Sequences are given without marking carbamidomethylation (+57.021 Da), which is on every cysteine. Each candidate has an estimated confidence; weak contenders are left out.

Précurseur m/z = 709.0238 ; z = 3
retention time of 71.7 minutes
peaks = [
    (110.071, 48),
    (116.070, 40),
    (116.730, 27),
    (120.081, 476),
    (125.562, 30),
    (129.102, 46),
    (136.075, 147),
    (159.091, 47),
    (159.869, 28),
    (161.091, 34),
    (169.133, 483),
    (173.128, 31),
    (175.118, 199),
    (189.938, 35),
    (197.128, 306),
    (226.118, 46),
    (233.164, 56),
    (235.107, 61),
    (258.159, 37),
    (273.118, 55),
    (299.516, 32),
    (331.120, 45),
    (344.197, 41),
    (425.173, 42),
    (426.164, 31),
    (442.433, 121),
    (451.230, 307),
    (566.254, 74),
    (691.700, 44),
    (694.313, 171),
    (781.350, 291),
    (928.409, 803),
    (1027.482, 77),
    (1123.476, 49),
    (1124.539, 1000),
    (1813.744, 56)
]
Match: TSTGNIAGVSIPVFSGADFER
Confidence in the match: 0.90
Alternatives: none in contention
Mods: none | Monoisotopic mass: 2124.0487 Da | Mass error: +0.4 ppm | Protein match: V-type ATPase, D subunit (HMPREF9195_00225, A0AA87NVE6) | Protein positions: 84-104 | Precursor neutral mass: 2124.050 Da | Stretches of unproven order: T1-I11, G16-A17, F19-E20
Annotation:
y10	1124.539
y8	928.409
int PV-CO	169.133
immonium F	120.081
y3	451.230
int PV	197.128
y7	781.350
y1	175.118
y6	694.313
y9	1027.482
y4	566.254
int FS	235.107
int TGN	273.118
y3^2	226.118
int PVF	344.197
a2	161.091

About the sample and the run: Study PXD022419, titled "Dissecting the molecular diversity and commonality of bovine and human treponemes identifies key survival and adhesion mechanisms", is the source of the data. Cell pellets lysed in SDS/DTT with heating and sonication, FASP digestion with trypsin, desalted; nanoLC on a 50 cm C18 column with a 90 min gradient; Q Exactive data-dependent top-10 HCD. Experimental condition: material: cell pellet. The digestion used trypsin. Analysis was carried out on Q Exactive.